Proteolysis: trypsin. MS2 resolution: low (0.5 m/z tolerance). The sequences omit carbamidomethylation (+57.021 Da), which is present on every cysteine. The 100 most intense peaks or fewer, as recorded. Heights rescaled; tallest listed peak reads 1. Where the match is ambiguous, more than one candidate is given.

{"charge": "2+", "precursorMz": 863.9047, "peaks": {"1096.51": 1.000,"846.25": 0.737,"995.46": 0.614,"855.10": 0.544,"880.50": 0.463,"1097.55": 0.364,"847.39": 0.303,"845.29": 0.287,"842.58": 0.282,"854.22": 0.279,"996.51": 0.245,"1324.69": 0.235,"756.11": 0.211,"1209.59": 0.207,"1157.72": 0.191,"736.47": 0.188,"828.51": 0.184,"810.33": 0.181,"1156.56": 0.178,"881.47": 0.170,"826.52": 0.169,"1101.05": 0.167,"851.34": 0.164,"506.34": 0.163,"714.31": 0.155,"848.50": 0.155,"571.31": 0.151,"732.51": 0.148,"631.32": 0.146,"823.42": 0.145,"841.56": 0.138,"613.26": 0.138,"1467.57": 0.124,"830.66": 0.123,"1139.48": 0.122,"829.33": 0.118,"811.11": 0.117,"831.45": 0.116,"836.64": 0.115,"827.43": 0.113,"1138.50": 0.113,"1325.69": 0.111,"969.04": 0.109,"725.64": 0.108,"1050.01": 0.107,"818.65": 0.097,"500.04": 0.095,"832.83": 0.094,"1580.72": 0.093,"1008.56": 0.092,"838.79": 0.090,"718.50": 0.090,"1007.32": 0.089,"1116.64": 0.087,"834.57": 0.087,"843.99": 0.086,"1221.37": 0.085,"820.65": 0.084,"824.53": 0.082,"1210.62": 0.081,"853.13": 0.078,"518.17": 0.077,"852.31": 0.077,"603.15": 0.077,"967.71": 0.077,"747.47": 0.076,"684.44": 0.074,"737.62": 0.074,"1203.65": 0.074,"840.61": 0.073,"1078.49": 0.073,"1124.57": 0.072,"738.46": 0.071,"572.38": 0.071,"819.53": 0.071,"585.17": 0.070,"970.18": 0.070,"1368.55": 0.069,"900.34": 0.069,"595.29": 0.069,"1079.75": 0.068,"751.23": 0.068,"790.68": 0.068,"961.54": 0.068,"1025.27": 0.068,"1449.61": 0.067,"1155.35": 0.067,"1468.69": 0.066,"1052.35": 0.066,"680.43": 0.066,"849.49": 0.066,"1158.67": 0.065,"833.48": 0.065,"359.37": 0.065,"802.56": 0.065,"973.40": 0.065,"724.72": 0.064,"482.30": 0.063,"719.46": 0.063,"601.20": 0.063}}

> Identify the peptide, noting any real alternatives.
SEGEDLTDGSTEFVLK
Chance of being right: 0.99
Other possibilities: -

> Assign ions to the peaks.
359.37 y3
506.34 y4
518.17 b5
613.26 b6-H2O
631.32 b6
714.31 b7-H2O
718.50 y6-H2O or y13-H2O²⁺
736.47 y6
737.62 y6 13C
756.11 y14²⁺
820.65 y15²⁺
823.42 y7
824.53 y7 13C
855.10 precursor-H2O²⁺
880.50 y8
881.47 y8 13C
973.40 b10-H2O
995.46 y9
996.51 y9 13C
1078.49 y10-H2O
1096.51 y10
1097.55 y10 13C
1209.59 y11
1210.62 y11 13C
1221.37 b12
1324.69 y12
1325.69 y12 13C
1368.55 b13
1449.61 b14-H2O
1467.57 b14
1468.69 b14 13C
1580.72 b15

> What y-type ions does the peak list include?
y3, y4, y6, y7, y8, y9, y10, y11, y12, y14 and y15.

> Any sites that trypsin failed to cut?
No missed cleavages.